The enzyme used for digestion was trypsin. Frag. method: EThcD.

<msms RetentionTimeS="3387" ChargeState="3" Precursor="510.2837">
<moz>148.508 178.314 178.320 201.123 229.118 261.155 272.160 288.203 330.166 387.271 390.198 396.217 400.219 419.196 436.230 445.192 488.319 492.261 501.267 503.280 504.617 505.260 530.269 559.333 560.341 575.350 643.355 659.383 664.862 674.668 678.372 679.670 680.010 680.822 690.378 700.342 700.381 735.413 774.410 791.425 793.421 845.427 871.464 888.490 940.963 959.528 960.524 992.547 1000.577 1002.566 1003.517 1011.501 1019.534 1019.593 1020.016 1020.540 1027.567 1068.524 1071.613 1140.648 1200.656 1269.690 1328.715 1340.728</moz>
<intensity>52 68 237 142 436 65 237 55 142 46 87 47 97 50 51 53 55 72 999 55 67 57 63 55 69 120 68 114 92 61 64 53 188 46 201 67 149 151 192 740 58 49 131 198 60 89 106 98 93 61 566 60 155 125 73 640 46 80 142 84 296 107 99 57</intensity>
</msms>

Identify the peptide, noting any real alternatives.
KDELRDLLAEQAK 0.99

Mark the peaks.
201.123 = y(2)-NH3 | 261.155 = c(2) | 390.198 = c(3) | 503.280 = c(4) | 530.269 = z(5) | 643.355 = z(6) | 664.862 = c(11)++ | 700.381 = c(12)++ | 774.410 = c(6) | 871.464 = z(8) | 1000.577 = c(8) | 1027.567 = z(9) | 1071.613 = c(9) | 1140.648 = z(10) | 1200.656 = c(10) | 1269.690 = z(11) | 1328.715 = c(11)
Probably mixed in: DLTDSTVLR [z=2] - 229.118 = b(2) | 288.203 = y(2) | 330.166 = b(3) | 387.271 = y(3) | 445.192 = b(4) | 488.319 = y(4) | 575.350 = y(5) | 690.378 = y(6) | 791.425 = y(7) | 845.427 = b(8)